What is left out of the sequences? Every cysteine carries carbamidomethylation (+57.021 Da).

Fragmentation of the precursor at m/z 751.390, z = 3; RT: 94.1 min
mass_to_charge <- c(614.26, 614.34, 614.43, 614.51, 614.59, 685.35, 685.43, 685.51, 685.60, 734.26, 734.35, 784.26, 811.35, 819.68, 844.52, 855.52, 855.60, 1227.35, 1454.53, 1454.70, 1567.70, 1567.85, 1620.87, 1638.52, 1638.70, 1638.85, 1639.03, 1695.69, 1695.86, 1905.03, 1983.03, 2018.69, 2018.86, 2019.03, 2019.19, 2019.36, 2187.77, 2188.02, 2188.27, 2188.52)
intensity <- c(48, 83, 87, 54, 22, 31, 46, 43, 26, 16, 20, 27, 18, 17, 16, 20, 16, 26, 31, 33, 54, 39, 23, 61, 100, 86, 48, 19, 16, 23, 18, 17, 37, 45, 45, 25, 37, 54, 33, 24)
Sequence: GVISSGNTNFGDTFGIAGPIISK
Match probability: 90%
Mods: none
Elemental formula: C100H158N26O33
Cleavages seen: 8 of 22
Source protein: Protein NrdI (nrdI, Q6MSC4)
Position in protein: 97-119
Observed mass: 2251.148 Da
What each peak is:
y6 614.43
y7 +A 685.43
y9 +GI 855.52
y16^2+ 819.68
y20 1983.03
b15 1454.70
b16 +I 1567.70
b16^2+ 784.26
b17 +A 1638.70
b18 +G 1695.69
b21 +PII 2019.03
y16-NH3 or b17-H2O 1620.87

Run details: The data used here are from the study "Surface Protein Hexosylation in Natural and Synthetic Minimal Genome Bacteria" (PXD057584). Organisms in this study: Mycoplasmoides genitalium G37 and Mycoplasma mycoides subsp. capri str. GM12. Sample conditions: strain: JCVI-Syn3A; material: membrane-enriched cell fraction; genotype: synthetic minimal genome; medium: SP4 medium with 3 mg/mL maltose; time: stationary phase; extract: trypsin/Lys-C digest, C18 cleanup. Protease used: trypsin. Source instrument: LTQ Orbitrap Velos Pro. MS2 resolution: low (0.5 m/z tolerance).